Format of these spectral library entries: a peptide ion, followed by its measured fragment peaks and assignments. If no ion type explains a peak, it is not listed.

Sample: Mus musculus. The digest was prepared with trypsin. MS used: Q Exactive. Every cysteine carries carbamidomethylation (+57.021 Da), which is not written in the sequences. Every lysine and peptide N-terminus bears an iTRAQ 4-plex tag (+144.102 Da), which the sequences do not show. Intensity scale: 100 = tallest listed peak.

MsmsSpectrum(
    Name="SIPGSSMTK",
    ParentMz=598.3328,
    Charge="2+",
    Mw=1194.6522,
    masses=[145.108,155.081,204.146,224.102,232.141,242.113,291.215,317.230,327.215,329.145,345.225,374.253,392.262,426.224,460.183,523.302,561.232,610.335,679.356,697.367,754.389,833.430,851.441,964.526],
    heights=[21,3,12,2,58,3,24,14,4,3,18,2,25,5,2,11,2,9,2,9,18,9,100,5],
    label=["tag ion","internal-PG","a1","internal-PGS-H2O","b1","internal-PGS","y1","a2","b2-H2O","internal-PGSS","b2","y2-H2O","y2","y7²⁺","internal-PGSSM","y3","internal-PGSSMT","y4","y5-H2O","y5","y6","y7-H2O","y7","y8"]
)
Confidence: 99%

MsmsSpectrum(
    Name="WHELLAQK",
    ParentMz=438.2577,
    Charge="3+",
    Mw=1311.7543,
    masses=[102.055,110.071,145.109,159.092,201.627,234.628,249.098,267.109,291.215,299.149,331.189,355.691,362.182,380.193,401.264,402.247,419.274,440.253,468.248,473.285,490.311,569.296,597.291,603.395,710.375],
    heights=[25,19,23,6,5,25,8,7,100,65,21,26,9,3,21,62,24,10,56,3,73,8,62,20,17],
    label=["imm(E)","imm(H)","tag ion","imm(W)","y2-NH3²⁺","b2²⁺","internal-HE-H2O","internal-HE","y1","b3²⁺","b1","b4²⁺","internal-HEL-H2O","internal-HEL","y2-H2O","y2-NH3","y2","a2","b2","y3-NH3","y3","a3","b3","y4","b4"]
)
Confidence: 99%

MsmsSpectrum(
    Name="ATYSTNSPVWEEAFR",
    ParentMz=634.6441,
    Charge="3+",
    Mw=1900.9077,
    masses=[120.081,136.076,145.109,158.093,159.092,175.119,305.161,317.196,393.224,452.264,480.259,522.267,549.280,567.292,650.331,651.309,782.380,837.391,851.396,869.411,936.457,1033.513],
    heights=[84,39,37,13,42,46,13,13,21,17,31,32,26,16,21,39,26,100,20,15,29,49],
    label=["imm(F)","imm(Y)","tag ion","y1-NH3","imm(W)","y1","y2-NH3","b2","y3","a3","b3","y4","b4-H2O","b4","b5-H2O","y5","b6","y6","b7-H2O","b7","y7","y8"]
)
Confidence: 99%

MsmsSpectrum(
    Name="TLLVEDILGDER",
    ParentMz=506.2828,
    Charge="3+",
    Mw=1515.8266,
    masses=[102.055,145.109,158.093,175.119,246.157,304.161,359.242,444.329,472.325,476.210,571.394,589.294,700.438,815.464],
    heights=[8,11,15,79,8,100,23,14,68,53,26,42,13,67],
    label=["imm(E)","tag ion","y1-NH3","y1","b1","y2","b2","a3","b3","y4","b4","y5","b5","b6"]
)
Confidence: 99%